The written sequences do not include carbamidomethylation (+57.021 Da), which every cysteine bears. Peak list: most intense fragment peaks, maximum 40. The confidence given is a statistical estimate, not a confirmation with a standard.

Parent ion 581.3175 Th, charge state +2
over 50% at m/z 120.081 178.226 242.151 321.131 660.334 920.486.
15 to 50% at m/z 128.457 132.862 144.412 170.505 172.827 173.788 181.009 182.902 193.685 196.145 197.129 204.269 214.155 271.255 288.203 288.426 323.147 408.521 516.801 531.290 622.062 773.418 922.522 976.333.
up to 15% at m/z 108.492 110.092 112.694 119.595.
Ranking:
1. QLFLENEIR, 99%
Elemental formula: C52H84N14O16; Calculated monoisotopic mass: 1160.6190 Da; Precursor error: +1.3 ppm; Share of listed intensity explained: 38%; Protein match: Protein SOC2 (PBANKA_1442200, A0A509ASE5); Residues: 4595-4603; Species: Plasmodium berghei; Order not fixed by the main ion series: Q1-L2, N6-E7, I8-R9
Marked peaks:
  660.334 y5
  920.486 y7
  120.081 imm F
  242.151 b2
  773.418 y6
  214.155 a2
  288.203 y2
  531.290 y4

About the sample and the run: Organism(s): Plasmodium berghei ANKA. Sample details: strain: ANKA. The proteins had been digested by trypsin. The mass spectrometer was Orbitrap Fusion Lumos.